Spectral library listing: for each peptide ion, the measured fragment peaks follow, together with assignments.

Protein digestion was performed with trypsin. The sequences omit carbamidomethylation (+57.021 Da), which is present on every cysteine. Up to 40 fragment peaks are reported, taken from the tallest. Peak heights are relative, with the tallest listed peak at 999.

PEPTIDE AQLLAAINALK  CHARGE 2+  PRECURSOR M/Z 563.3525
[84.082,236] immonium K-NH3
[86.097,565] immonium L/I
[89.066,330]
[120.080,377]
[136.067,613]
[183.075,377] b2-NH3
[193.099,236]
[200.102,999] b2
[211.144,236]
[216.038,283]
[227.176,236]
[240.166,189]
[258.127,238]
[282.158,189]
[299.168,377] internal-AIN
[302.087,141]
[303.091,141]
[327.171,141]
[338.205,141]
[341.188,97]
[369.245,141] internal-LLAA
[370.211,238] internal-AAIN
[383.243,97]
[390.153,141]
[427.221,141]
[445.277,141] y4
[502.292,94]
[545.276,94]
[554.331,189]
[558.381,141]
[594.368,94]
[612.372,94] y6-NH3
[629.401,189] y6
[700.433,283] y7
[725.381,94]
[730.261,94]
[784.453,94]
[813.518,141] y8
[856.450,94]
[926.605,141] y9
Posterior probability: 0.99

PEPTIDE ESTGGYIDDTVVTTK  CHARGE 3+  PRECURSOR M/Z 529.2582
[84.084,199] immonium K-NH3
[86.098,567] immonium L/I
[98.095,132]
[130.085,132] y1-NH3
[136.074,999] immonium Y
[147.115,199] y1
[175.120,132]
[185.054,165]
[199.068,132] b2-H2O
[231.055,298]
[248.161,440] y2
[270.139,165]
[278.099,165]
[282.104,265]
[298.139,199] internal-DTV-H2O
[314.095,199]
[316.150,165] internal-DTV
[332.113,199] internal-DDT
[339.132,165]
[349.211,463] y3
[413.165,267]
[431.186,244] internal-DDTV
[448.283,463] y4
[463.942,99]
[501.282,132]
[547.369,166]
[549.235,99]
[559.208,132]
[577.243,176] b6-H2O
[595.237,70] b6
[619.286,66]
[627.268,66]
[630.388,68] y6-H2O
[648.402,99] y6
[692.289,88]
[714.344,99]
[729.434,66]
[745.425,66] y7-H2O
[860.441,83] y8-H2O
[878.461,267] y8
Posterior probability: 0.99

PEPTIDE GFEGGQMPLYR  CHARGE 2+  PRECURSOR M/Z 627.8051
[86.095,248] immonium L/I
[102.052,248]
[110.067,186]
[120.078,712] immonium F
[129.097,279]
[136.068,836]
[169.057,217]
[175.119,452] y1
[177.099,928] a2
[183.146,371] internal-PL-CO
[186.083,279]
[198.083,155]
[201.126,155]
[206.092,217]
[211.141,310] internal-PL
[212.102,186]
[216.040,836]
[243.106,468] internal-GGQ
[244.092,217] internal-EGG
[321.125,155]
[326.141,199]
[327.078,125]
[338.174,186] y2
[354.151,248]
[373.083,155]
[374.216,124] internal-PLY
[390.148,371]
[430.099,155]
[434.251,155] y3-NH3
[484.111,144]
[502.342,93]
[529.244,93]
[531.296,340] y4-NH3
[548.318,999] y4
[558.232,93] b6-H2O
[679.378,155] y5
[724.356,124]
[790.391,104] y6-NH3
[921.482,870] y8
[1050.516,342] y9
Posterior probability: 0.99